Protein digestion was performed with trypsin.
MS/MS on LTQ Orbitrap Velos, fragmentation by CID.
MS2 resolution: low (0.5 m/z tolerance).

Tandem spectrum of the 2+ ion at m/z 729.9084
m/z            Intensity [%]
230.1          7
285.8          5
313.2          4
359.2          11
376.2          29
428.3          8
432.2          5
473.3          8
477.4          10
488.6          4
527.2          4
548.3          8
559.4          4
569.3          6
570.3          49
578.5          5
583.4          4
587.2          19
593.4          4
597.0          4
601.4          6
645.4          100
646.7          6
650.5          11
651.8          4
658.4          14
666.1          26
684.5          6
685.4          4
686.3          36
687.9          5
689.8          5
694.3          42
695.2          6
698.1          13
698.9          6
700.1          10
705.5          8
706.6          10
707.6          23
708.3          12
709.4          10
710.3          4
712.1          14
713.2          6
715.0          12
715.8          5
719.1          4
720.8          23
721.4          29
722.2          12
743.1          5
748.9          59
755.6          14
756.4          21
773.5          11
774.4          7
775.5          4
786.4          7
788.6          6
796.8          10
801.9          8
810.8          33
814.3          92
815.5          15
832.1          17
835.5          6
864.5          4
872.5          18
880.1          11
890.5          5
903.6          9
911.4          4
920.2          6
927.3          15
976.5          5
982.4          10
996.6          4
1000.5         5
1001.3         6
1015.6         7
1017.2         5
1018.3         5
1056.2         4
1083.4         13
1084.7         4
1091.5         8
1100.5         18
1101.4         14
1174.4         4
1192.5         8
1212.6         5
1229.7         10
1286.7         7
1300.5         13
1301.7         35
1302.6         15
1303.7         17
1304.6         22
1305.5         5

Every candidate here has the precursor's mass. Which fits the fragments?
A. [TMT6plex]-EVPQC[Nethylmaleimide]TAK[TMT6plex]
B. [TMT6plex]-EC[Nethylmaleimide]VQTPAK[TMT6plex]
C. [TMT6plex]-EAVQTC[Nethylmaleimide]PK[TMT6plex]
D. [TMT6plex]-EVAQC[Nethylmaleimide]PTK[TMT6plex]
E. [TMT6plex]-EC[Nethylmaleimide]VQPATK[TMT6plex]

E, that is, [TMT6plex]-EC[Nethylmaleimide]VQPATK[TMT6plex]. Compare the matched b and y ions: 7 for A, 10 for B, 5 for C, 7 for D and 14 for E.

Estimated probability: 99%
What each peak is:
376.2,y1 +K[TMT6plex]
477.4,y2 +T
548.3,y3 +A
645.4,y4 +P
773.5,y5 +Q
872.5,y6 +V
1100.5,y7 +C[Nethylmaleimide]
359.2,b1 +[TMT6plex]-E
587.2,b2 +C[Nethylmaleimide]
686.3,b3 +V
814.3,b4 +Q
911.4,b5 +P
982.4,b6 +A
1083.4,b7 +T
756.4,y5-NH3
569.3,b2-H2O
658.4,a3
786.4,a4
720.8,prec-H2O++
815.5,b4 isotope
1101.4,y7 isotope